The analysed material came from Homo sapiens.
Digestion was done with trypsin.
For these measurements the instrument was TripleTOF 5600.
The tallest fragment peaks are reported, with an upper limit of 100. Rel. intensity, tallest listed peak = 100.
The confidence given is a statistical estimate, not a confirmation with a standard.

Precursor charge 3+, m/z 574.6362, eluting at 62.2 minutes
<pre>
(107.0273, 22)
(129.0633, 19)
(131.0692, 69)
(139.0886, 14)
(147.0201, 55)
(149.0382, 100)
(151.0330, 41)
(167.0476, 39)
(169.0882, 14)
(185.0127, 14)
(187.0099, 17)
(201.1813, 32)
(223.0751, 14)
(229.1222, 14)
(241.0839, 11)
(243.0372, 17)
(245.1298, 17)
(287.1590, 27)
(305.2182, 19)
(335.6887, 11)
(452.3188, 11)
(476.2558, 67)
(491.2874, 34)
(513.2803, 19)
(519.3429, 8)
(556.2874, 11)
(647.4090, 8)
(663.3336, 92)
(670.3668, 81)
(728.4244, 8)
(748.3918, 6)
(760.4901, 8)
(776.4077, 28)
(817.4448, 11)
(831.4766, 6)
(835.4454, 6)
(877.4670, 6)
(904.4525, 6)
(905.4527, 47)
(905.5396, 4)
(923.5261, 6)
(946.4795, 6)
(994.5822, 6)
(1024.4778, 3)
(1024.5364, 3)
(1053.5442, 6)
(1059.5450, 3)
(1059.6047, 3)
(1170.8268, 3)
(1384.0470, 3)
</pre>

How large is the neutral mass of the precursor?
1720.887 Da. Working: subtract the proton mass 1.00728 from the m/z, then multiply by 3.

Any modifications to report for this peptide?
Yes. Modification list: an iTRAQ 8-plex tag on the N-terminus.

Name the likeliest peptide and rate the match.
(itraq8)-WGDIEFPPPFGR
Certainty: 99%

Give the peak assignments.
287.1590 = y5(2+) | 335.6887 = y6(2+) | 476.2558 = y4 | 491.2874 = b1 | 556.2874 = y5-NH3 | 663.3336 = b3 | 670.3668 = y6 | 776.4077 = b4 | 817.4448 = y7 | 877.4670 = a5 | 905.4527 = b5 | 946.4795 = y8 | 1059.5450 = y9